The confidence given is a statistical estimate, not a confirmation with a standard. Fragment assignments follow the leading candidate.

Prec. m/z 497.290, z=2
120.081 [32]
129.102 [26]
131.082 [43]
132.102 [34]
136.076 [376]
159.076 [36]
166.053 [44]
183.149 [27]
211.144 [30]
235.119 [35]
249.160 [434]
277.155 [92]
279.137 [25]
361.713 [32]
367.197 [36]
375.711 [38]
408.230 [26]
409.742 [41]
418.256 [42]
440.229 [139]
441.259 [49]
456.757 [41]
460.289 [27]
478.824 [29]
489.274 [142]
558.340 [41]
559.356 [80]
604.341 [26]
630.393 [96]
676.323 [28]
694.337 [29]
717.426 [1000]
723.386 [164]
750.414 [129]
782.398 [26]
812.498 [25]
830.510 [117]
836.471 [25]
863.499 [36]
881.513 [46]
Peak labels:
| m/z | ion |
|---|---|
| 132.102 | y(1) +L |
| 460.289 | y(4) +RAT |
| 559.356 | y(5) +V |
| 630.393 | y(6) +A |
| 717.426 | y(7) +S |
| 830.510 | y(8) +L |
| 277.155 | b(2) +YL |
| 812.498 | y(8)-H2O |
| 249.160 | a(2) |
| 131.082 | int SA-CO |
| 159.076 | int SA |
| 136.076 | immonium Y |
Putative peptide: YLSAVRATL, probability 99%
Monoisotopic mass: 992.5655 Da
Bond coverage: 6 of 8
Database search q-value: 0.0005
Protein match: Actin-related protein 2/3 complex subunit 4 (ARPC4, P59998)
Location: 8-16
Organism: Homo sapiens
Precursor neutral mass: 992.565 Da
Residues the ladder does not order: R6-T8

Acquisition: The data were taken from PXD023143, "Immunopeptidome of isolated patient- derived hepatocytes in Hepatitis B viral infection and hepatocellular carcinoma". The sample was obtained from Homo sapiens. The peptides were analyzed without enzymatic digestion. Instrument = Orbitrap Fusion Lumos; fragmentation = HCD.